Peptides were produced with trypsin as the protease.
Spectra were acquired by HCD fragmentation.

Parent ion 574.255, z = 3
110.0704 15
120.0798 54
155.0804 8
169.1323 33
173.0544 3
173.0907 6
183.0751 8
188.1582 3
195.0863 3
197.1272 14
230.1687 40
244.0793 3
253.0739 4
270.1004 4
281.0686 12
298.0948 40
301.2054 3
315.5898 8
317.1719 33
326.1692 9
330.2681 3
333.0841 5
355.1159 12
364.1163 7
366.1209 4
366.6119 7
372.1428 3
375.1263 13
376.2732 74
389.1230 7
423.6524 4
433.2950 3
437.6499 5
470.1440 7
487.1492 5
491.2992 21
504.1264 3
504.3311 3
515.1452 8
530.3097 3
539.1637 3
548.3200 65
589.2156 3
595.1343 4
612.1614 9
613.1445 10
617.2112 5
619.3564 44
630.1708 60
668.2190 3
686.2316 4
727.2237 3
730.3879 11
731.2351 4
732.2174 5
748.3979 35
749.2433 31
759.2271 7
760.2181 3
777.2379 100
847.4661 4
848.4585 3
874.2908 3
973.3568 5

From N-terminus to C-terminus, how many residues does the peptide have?
13 residues.

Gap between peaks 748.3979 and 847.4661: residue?
A residue mass of 99.0684, that of valine (V), matches the observed gap of 99.0682.

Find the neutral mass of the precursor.
1719.743 Da, i.e. (m/z − 1.00728) × 3.

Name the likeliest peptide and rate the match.
  C(+57.02)HGC(+57.02)DFPVEAGDK(+229.16) 0.99

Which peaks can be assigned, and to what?
110.0704  imm. H
120.0798  imm. F
169.1323  int(PV-CO)
173.0544  int(GD)
195.0863  int(HG)
197.1272  int(PV)
230.1687  intact tag
270.1004  a2
298.0948  b2
315.5898  b5^2
326.1692  int(PVE)
333.0841  int(GC(+57.02)D)
355.1159  b3
376.2732  y1
389.1230  b6^2
437.6499  b7^2
470.1440  int(HGC(+57.02)D)
487.1492  a4
491.2992  y2
515.1452  b4
530.3097  y3-H2O
548.3200  y3
612.1614  b5-H2O
619.3564  y4
630.1708  b5
730.3879  y5-H2O
748.3979  y5
749.2433  a6
759.2271  b6-H2O
777.2379  b6
847.4661  y6
874.2908  b7
973.3568  b8

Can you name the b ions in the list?
b2, b3, b4, b5, b6, b7 and b8.